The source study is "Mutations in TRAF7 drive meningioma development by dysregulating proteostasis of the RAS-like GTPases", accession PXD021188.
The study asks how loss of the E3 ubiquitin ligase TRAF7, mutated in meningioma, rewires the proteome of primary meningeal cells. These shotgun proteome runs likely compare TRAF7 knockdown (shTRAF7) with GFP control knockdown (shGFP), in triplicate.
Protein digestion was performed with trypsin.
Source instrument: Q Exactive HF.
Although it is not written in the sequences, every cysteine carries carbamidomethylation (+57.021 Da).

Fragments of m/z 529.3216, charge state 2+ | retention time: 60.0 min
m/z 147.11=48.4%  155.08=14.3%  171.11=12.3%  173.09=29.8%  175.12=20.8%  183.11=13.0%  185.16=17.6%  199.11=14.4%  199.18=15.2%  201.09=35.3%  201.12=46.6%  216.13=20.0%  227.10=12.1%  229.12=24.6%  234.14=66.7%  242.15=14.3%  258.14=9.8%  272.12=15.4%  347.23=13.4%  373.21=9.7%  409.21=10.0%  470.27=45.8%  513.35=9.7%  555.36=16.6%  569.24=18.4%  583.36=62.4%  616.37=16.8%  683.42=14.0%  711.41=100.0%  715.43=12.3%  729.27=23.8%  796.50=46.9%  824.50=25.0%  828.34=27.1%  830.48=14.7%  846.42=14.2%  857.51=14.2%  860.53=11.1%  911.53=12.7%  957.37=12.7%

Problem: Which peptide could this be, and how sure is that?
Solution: RELAIQISK - 99%

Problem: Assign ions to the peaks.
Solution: y1 (147.11), internal IS-H2O (183.11), internal IS (201.12), y2-H2O (216.13), y2 (234.14), internal IQ (242.15), y3 (347.23), b4 (470.27), a5 (555.36), b5 (583.36), a6 (683.42), b6 (711.41), a7 (796.50), b7 (824.50), b8 (911.53)

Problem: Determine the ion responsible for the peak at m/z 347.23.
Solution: That peak, m/z 347.23, is y3: the last 3 residues (ISK), charge 1+.

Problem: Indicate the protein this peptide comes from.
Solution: Integrin alpha-1 (ITGA1, P56199), residues 1125 to 1133.